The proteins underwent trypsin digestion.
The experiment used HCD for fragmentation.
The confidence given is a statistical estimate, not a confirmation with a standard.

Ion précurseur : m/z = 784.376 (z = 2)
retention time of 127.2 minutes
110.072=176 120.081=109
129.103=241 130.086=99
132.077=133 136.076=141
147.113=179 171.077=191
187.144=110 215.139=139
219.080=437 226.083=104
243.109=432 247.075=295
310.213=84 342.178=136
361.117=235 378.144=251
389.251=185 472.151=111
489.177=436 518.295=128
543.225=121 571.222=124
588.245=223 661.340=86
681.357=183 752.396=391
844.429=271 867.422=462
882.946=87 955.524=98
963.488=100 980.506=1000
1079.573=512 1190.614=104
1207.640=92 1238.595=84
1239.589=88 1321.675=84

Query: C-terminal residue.
Lysine, K.

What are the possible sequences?
DMNQVLDAYENKK, probability 0.99

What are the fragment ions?
y1-H2O 129.103
y1-NH3 130.086
immonium Y 136.076
y1 147.113
a2 219.080
internal NQ 243.109
b2 247.075
internal NQV 342.178
b3 361.117
y3 389.251
b4-NH3 472.151
b4 489.177
y4 518.295
b5-NH3 571.222
b5 588.245
y11++ 661.340
y5 681.357
y6 752.396
y7 867.422
y8 980.506
y9 1079.573
y10-NH3 1190.614
y10 1207.640
y11 1321.675